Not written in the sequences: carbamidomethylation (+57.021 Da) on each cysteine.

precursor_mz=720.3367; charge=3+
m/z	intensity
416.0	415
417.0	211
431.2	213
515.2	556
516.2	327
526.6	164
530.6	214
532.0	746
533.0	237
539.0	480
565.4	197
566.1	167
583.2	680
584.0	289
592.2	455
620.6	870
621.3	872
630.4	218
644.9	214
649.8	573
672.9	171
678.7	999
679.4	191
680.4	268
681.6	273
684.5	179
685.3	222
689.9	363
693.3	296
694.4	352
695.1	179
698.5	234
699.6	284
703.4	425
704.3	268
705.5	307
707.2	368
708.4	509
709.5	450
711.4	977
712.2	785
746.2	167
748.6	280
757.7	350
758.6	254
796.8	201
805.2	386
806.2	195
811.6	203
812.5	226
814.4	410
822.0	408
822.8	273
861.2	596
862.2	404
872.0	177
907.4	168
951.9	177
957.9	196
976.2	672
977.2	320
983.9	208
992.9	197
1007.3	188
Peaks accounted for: none made
Leading candidate: no peptide assigned

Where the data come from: The proteins underwent trypsin digestion. Peptide fragmentation: CID. Fragment masses are of low resolution, good to about 0.5 m/z.